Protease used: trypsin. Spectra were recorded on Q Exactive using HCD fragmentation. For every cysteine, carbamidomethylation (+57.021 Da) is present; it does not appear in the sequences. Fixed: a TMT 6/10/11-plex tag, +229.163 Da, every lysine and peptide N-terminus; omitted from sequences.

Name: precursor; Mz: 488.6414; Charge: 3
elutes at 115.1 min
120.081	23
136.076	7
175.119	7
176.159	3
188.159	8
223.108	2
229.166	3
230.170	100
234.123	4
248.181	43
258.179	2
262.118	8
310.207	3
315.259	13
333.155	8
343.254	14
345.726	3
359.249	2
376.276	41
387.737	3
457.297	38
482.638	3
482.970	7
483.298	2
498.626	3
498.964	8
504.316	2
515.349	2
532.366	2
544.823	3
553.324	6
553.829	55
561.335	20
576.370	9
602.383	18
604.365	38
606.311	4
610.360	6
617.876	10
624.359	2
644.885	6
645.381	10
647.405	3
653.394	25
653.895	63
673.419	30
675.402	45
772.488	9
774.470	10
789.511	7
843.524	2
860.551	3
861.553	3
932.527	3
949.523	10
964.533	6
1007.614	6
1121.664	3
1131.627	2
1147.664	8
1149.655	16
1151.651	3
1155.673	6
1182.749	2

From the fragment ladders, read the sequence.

The precursor at m/z 488.6414 with charge 3+ has a neutral mass of 1462.902 Da.

In the y series, reading runs from the C-terminus and begins at water plus a proton (19.018):
y1 376.276: +357.258 = K(+229.16)
y? 789.511: +413.235 = a gap (residues unknown)
y? 860.551: +71.040 = A
y? 1007.614: +147.063 = F
y? 1121.664: +114.050 = N
From: last y ion; to: whole peptide (MH+); difference: 342.25 = L/I with the terminal +229.16

b ions: N-terminus first, starting mass one proton (1.007):
b1 343.254: +342.247 = L/I with the terminal +229.16
b2 457.297: +114.043 = N
b3 604.365: +147.068 = F
b4 675.402: +71.037 = A
b5 774.470: +99.068 = V

b 774.470 plus y 376.276 differs from the neutral mass plus two protons by 314.17 = a gap (residues unknown)

These singly charged ions give only part of the sequence: LNFAV[gap 314.17]K. L = Leu or Ile.

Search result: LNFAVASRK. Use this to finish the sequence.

314.17: ASR, 314.170 by calculation
Peptide mass: 1462.903 Da (calculated).

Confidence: firm, 99%
Ions assigned: 376.28 (y1), 310.21 (y3++), 345.73 (y4++), 789.51 (y5), 860.55 (y6), 1007.61 (y7), 504.32 (y7++), 1121.66 (y8), 561.34 (y8++), 343.25 (b1), 457.30 (b2), 604.37 (b3), 675.40 (b4), 774.47 (b5), 544.82 (b8++), 359.25 (y1-NH3), 515.35 (y2-NH3), 258.18 (y2-NH3++), 602.38 (y3-NH3), 673.42 (y4-NH3), 772.49 (y5-NH3), 843.52 (y6-NH3), 315.26 (a1), 576.37 (a3), 647.41 (a4), 482.64 (p-H2O+++), 482.97 (p-NH3+++), 234.12 (NF-CO internal), 262.12 (NF internal), 333.16 (NFA internal), 120.08 (Imm-F), 230.17 (whole tag)